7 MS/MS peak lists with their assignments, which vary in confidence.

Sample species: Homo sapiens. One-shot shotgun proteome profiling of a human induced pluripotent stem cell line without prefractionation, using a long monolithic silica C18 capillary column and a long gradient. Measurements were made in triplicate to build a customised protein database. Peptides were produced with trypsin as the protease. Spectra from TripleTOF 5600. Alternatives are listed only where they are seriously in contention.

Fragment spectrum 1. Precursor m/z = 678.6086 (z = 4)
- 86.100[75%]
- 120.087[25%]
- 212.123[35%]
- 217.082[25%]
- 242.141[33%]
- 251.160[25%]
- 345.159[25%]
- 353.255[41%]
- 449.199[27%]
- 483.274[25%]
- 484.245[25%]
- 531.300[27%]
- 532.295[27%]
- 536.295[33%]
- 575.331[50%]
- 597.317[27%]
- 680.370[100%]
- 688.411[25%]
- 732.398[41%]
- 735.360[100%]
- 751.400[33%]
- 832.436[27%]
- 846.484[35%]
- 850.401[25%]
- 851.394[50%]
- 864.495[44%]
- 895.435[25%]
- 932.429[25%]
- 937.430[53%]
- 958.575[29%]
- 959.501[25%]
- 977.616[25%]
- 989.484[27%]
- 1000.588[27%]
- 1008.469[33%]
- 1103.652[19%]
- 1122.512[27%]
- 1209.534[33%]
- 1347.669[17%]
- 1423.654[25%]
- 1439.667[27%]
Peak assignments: 850.401 (y7), 937.430 (y8 +S), 1008.469 (y9 +A), 1122.512 (y10 +N), 1209.534 (y11 +S), 1423.654 (y13 +TL), 732.398 (b8-H2O), 958.575 (b10-H2O)
Leading candidate: TLGPNPGLILQALTLSNASDGFNLER
Est. probability: 60%
Competing matches: none found

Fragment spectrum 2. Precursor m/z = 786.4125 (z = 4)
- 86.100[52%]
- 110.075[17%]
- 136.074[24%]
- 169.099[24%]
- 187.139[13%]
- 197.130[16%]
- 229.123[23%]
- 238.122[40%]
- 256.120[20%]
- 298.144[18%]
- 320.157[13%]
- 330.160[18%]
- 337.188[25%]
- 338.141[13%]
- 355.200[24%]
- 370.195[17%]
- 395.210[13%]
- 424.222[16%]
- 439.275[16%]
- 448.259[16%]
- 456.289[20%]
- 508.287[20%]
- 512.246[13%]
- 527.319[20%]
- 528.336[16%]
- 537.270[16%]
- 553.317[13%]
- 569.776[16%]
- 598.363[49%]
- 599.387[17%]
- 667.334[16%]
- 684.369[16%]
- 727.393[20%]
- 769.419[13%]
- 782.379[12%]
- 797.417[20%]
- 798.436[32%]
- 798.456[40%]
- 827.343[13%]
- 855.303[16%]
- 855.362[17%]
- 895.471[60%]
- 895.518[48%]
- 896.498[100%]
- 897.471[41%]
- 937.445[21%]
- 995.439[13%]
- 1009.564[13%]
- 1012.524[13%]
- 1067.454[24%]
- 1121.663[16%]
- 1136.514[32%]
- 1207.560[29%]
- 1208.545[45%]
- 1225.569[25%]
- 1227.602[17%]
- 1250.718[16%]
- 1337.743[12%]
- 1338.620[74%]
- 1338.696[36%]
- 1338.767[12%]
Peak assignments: 456.289 (y4), 598.363 (y6 +AA), 798.456 (y8 +AE), 448.259 (y9^2+ +P), 1121.663 (y11 +LL), 1250.718 (y12 +E), 1337.743 (y13 +S), 855.362 (b8), 1225.569 (b12), 439.275 (y4-NH3), 355.200 (y7-H2O^2+), 1136.514 (b11-H2O), 1207.560 (b12-H2O), 537.270 (int PAEAAP)
Leading candidate: DSSLEADHVISAIPASVLSELLPAEAAPLAR
Est. probability: 90%
Competing matches: none found
Molecular formula: C138H228N36O47; Calculated monoisotopic mass: 3141.6558 Da; Bonds covered: 9 of 30; Organism: Homo sapiens

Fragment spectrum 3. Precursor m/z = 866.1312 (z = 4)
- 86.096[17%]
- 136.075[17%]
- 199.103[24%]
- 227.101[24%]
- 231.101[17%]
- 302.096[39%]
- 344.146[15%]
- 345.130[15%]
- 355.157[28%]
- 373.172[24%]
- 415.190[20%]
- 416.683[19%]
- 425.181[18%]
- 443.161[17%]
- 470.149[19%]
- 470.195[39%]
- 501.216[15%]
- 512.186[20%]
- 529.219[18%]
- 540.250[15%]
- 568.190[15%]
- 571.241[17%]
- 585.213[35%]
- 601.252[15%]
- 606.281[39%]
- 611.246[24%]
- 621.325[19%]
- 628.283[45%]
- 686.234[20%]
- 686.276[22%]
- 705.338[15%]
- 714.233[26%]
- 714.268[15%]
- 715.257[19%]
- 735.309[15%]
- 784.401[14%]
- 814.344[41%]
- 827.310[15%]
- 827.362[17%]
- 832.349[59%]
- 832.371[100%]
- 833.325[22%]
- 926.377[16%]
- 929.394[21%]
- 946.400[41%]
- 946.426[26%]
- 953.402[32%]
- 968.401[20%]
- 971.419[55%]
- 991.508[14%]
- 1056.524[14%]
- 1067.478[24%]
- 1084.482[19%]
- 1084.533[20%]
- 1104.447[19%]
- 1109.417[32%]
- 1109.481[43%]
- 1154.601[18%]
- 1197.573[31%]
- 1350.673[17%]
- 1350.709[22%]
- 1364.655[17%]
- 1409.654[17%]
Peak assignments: 606.281 (y5), 735.309 (y6 +E), 832.371 (y7 +P), 416.683 (y7^2+), 946.400 (y8 +N), 1109.481 (y9 +Y), 968.401 (y16^2+), 302.096 (b3 +DGE), 415.190 (b4 +L), 529.219 (b5 +N), 628.283 (b6 +V), 971.419 (b9 +LDD), 1084.533 (b10 +I), 1197.573 (b11 +L), 373.172 (y3-NH3), 814.344 (y7-H2O), 929.394 (y8-NH3), 512.186 (b5-NH3), 953.402 (b9-H2O), 1067.478 (b10-NH3), 1409.654 (b13-H2O), 227.101 (int PE), 355.157 (int PEQ), 585.213 (int PEQDD), 86.096 (L/I immonium), 136.075 (Y immonium)
Leading candidate: DGELNVLDDILTEVPEQDDELYNPESEQDK
Est. probability: 90%
Competing matches: none found
Molecular formula: C146H225N35O62; Calculated monoisotopic mass: 3460.5529 Da; Bonds covered: 13 of 29; Organism: Homo sapiens

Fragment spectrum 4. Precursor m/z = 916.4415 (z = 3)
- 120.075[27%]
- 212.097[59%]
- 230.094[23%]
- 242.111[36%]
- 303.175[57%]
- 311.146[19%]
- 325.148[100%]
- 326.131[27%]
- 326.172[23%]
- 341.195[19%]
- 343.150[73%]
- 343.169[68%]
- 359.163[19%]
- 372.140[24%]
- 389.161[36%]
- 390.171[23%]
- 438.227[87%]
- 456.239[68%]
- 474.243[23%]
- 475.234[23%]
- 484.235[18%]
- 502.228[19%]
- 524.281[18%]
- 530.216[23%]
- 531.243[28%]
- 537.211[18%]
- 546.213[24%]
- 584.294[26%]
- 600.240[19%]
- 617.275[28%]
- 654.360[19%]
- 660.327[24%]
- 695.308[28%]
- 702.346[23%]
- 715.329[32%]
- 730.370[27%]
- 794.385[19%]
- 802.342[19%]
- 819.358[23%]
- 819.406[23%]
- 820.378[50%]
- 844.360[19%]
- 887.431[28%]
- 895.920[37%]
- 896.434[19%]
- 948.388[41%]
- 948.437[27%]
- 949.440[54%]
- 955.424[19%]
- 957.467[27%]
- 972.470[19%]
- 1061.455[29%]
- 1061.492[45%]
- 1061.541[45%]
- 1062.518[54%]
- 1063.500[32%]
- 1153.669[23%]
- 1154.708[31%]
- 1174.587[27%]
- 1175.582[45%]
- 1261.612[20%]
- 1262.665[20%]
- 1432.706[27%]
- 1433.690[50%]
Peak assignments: 303.175 (y2 +QR), 819.358 (y6), 1061.492 (y8 +LE), 531.243 (y8^2+), 1174.587 (y9 +I), 1261.612 (y10 +S), 1432.706 (y12 +GN), 895.920 (y15^2+ +PNF), 242.111 (b2 +(ac)-AQ), 456.239 (b4 +TL), 584.294 (b5 +Q), 715.329 (b6 +M), 957.467 (b8 +EI), 802.342 (y6-NH3), 325.148 (b3-H2O), 326.131 (b3-NH3), 438.227 (b4-H2O), 502.228 (int LQME)
Leading candidate: (ac)-AQTLQMEIPNFGNSILEC(cam)LNEQR
Est. probability: 90%
Competing matches: none found
Molecular formula: C116H187N33O40S2; Calculated monoisotopic mass: 2746.3055 Da; Bonds covered: 11 of 22; Organism: Homo sapiens

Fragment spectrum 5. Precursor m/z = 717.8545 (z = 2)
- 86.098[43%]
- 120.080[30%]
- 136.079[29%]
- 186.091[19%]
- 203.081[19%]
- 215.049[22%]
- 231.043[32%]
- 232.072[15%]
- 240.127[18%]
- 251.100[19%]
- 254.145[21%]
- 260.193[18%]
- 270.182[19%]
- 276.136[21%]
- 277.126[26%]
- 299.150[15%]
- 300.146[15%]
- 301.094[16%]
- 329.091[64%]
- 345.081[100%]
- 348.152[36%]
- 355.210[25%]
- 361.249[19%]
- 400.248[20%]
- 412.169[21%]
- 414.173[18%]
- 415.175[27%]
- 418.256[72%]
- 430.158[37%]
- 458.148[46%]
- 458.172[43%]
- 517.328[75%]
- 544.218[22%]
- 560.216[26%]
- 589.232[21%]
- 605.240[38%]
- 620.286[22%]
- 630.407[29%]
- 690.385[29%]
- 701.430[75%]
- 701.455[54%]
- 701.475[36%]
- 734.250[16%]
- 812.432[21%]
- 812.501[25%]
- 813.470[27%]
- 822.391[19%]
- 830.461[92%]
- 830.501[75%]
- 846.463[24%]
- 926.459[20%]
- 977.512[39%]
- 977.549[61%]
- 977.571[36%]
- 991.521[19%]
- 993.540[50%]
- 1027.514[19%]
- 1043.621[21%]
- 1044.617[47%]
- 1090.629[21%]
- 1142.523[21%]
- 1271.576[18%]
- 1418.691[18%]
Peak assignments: none
Leading candidate: unassigned

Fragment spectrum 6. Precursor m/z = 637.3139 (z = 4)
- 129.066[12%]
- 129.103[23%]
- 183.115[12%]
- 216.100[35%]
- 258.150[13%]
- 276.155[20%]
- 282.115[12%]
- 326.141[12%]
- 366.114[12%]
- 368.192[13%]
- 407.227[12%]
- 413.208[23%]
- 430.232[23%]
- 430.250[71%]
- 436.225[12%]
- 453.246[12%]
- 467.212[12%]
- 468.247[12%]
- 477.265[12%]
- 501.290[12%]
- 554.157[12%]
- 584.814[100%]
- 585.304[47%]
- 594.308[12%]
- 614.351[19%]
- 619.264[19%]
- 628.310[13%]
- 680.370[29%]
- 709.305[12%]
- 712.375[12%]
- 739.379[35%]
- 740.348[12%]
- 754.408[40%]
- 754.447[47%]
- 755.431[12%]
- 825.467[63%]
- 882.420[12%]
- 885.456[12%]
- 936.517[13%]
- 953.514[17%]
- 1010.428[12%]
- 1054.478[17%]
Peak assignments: none
Leading candidate: unassigned

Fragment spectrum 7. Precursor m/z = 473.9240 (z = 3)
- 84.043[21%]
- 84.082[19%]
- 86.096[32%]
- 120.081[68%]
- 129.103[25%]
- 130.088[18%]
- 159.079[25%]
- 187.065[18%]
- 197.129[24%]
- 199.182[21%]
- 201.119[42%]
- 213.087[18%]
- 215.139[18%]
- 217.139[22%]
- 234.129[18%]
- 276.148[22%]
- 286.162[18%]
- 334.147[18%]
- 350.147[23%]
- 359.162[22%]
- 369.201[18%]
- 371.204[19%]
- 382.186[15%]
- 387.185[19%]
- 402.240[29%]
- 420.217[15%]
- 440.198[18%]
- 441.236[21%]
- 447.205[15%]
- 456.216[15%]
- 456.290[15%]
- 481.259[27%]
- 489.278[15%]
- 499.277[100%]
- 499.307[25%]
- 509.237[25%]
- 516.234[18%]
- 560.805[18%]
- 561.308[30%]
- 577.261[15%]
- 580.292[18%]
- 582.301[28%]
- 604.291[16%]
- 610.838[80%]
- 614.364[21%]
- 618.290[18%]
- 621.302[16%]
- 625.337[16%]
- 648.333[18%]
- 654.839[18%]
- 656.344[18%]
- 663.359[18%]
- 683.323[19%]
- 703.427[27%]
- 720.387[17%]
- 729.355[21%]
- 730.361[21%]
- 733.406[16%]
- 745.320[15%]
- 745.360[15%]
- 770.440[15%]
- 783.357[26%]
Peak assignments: none
Leading candidate: not identified